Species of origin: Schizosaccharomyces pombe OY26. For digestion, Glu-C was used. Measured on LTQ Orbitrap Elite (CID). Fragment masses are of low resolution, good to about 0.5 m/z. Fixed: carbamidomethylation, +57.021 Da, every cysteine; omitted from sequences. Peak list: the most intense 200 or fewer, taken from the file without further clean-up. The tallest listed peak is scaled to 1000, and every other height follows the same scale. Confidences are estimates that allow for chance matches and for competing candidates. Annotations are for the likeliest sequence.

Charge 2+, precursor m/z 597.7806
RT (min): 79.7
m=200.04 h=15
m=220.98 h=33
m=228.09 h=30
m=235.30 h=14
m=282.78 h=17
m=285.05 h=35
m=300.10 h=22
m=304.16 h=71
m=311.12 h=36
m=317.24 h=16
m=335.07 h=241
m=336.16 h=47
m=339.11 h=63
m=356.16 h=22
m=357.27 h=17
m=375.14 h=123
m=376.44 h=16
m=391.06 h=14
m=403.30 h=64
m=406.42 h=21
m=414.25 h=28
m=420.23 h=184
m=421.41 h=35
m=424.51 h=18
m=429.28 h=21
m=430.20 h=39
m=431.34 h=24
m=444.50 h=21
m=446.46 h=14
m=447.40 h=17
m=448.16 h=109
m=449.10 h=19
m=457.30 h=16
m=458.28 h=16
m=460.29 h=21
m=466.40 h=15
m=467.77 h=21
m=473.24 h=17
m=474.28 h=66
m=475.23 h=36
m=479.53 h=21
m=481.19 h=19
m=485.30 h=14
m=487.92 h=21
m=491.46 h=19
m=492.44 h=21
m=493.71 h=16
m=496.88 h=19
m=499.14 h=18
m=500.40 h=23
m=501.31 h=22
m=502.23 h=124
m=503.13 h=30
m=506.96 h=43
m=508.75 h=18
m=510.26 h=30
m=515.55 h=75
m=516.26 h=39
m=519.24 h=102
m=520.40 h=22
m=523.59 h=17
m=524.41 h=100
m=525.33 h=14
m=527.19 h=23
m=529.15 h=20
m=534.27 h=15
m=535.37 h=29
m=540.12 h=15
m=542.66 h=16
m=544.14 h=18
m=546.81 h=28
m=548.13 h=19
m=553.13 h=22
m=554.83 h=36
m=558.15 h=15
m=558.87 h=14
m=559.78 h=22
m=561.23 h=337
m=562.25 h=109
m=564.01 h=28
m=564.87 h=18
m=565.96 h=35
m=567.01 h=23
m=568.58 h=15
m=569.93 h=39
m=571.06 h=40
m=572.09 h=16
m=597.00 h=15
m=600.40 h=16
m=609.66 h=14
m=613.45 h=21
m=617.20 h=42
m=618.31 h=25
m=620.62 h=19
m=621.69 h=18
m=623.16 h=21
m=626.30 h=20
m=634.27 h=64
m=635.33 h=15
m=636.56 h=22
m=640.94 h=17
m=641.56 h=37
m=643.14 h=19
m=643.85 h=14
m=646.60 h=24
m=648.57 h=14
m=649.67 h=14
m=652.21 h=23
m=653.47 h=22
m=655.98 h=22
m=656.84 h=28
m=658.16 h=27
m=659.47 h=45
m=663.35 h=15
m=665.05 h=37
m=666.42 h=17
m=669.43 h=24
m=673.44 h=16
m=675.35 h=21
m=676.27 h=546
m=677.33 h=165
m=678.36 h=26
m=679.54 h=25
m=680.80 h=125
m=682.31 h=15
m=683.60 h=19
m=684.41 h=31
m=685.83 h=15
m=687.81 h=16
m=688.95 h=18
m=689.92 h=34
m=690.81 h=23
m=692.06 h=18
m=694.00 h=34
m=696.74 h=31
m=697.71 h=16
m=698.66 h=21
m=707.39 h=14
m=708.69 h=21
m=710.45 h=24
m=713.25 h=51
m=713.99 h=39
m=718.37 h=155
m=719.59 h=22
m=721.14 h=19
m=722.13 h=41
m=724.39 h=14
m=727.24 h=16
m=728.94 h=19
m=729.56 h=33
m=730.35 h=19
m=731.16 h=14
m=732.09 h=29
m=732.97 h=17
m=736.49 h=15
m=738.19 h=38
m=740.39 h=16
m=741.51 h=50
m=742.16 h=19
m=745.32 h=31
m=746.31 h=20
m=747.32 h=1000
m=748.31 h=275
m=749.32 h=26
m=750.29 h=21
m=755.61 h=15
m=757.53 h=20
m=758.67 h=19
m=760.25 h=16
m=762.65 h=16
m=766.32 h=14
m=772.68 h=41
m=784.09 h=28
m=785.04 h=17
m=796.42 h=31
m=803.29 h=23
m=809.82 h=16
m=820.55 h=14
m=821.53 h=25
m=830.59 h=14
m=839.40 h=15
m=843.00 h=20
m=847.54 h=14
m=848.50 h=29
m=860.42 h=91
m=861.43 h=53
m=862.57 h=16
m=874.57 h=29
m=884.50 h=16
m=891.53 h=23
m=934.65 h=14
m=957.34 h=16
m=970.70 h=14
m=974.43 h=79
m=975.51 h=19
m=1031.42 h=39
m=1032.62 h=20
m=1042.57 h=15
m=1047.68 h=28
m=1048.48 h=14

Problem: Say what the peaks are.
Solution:
- y2, 304.16
- y3, 375.14
- y4, 561.23
- y5, 676.27
- y6, 747.32
- y7, 860.42
- y8, 974.43
- y9, 1031.42
- b2, 220.98
- b3, 335.07
- b4, 448.16
- b5, 519.24
- b6, 634.27
- b9^2+, 524.41
- b4-H2O, 430.20
- b5-NH3, 502.23
- b6-NH3, 617.20
- b7-NH3, 803.29
- a4, 420.23
- b4 iso1, 449.10
- b5-NH3 iso1, 503.13
- b5 iso1, 520.40
- y4 iso1, 562.25
- b6 iso1, 635.33
- y5 iso1, 677.33
- y6 iso1, 748.31
- y7 iso1, 861.43
- y8 iso1, 975.51
- y9 iso1, 1032.62

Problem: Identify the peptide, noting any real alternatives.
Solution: YGNLADWARE (0.99)

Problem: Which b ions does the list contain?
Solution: b2, b3, b4, b5, b6 and b9.

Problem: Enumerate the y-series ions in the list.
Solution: y2, y3, y4, y5, y6, y7, y8 and y9.